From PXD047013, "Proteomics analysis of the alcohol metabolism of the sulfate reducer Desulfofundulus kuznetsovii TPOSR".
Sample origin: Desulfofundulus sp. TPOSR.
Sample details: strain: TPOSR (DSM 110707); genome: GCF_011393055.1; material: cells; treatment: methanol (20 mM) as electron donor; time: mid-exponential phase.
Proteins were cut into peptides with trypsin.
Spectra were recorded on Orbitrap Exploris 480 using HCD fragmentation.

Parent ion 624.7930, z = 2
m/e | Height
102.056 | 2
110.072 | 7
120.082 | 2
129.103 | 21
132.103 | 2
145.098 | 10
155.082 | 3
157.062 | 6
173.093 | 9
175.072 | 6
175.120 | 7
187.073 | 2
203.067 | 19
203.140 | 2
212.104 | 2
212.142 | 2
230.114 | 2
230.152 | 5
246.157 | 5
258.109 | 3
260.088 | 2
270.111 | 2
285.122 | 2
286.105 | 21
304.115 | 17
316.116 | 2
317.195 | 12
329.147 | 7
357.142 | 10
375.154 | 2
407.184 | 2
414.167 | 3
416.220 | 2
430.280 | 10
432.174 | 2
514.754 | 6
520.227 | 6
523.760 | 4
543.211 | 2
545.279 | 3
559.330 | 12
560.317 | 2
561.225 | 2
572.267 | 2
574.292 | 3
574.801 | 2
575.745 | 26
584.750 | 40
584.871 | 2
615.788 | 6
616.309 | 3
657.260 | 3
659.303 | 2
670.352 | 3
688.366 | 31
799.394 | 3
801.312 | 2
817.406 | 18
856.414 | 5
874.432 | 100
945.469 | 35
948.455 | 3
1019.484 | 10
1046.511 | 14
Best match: SDTAGEEEIAAR
Probability: 0.99
Molecular formula: C49H81N15O23
Protein: CO-methylating acetyl-CoA synthase corrinoid iron-sulfur protein large subunit (SAMN02745219_00979, A0A1M6DNA6)
Specificity: one end was not made by the enzyme
Order not fixed by the main ion series: S1-D2
Peak identities: {"102.056": "E immonium", "145.098": "TA-CO internal", "155.082": "TA-H2O internal", "173.093": "TA internal", "175.072": "a2", "175.120": "y1", "187.073": "GE internal", "203.067": "b2", "212.104": "TAG-H2O internal", "230.114": "TAG internal", "246.157": "y2", "258.109": "AGE internal", "286.105": "b3-H2O", "304.115": "b3", "316.116": "GEE internal", "317.195": "y3", "357.142": "b4-H2O", "375.154": "b4", "414.167": "b5-H2O", "430.280": "y4", "432.174": "b5", "514.754": "y10-H2O^2", "523.760": "y10^2", "543.211": "b6-H2O", "572.267": "y11-H2O^2", "615.788": "precursor-H2O^2", "670.352": "y6-H2O", "688.366": "y6", "799.394": "y7-H2O", "817.406": "y7", "856.414": "y8-H2O", "874.432": "y8", "945.469": "y9", "1046.511": "y10"}